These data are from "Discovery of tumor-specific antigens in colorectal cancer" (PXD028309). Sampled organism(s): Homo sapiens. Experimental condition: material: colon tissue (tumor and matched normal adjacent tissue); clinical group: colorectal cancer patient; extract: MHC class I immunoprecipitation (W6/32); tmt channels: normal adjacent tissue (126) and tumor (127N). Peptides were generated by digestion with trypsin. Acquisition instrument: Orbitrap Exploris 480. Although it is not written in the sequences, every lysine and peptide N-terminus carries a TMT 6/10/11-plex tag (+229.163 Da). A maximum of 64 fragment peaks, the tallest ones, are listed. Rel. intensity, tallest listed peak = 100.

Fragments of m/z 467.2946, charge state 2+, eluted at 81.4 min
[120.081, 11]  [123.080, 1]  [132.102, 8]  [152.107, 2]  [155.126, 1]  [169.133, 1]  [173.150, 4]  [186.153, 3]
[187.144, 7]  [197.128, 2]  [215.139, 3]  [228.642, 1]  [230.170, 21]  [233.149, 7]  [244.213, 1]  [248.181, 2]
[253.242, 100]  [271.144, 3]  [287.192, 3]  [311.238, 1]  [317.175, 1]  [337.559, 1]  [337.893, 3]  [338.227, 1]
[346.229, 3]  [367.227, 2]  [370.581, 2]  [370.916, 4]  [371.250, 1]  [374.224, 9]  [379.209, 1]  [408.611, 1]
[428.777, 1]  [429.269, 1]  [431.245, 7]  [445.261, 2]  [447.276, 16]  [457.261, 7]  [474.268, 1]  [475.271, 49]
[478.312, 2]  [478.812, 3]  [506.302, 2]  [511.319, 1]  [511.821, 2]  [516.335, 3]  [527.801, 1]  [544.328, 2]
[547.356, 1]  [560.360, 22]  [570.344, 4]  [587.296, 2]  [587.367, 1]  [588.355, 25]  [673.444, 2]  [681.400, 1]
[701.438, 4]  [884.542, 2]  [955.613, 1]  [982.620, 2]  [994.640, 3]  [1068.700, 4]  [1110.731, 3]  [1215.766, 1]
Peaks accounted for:
mz,ion
132.102,y1
215.139,y2-H2O
230.170,tag ion
233.149,y2
287.192,b1
374.224,b2
429.269,y4-H2O
447.276,y4
560.360,y5
570.344,b4-H2O
588.355,b4
673.444,a5
701.438,b5
Sequences that fit:
1) GSLTLTI - 0.98
PTMs: only the fixed ones
Chemical formula: C39[13C]4H77N8[15N]O13
Error: +0.1 ppm
Matched intensity: 32%
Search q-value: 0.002
Observed mass: 932.575 Da
Termini: one end was not made by the enzyme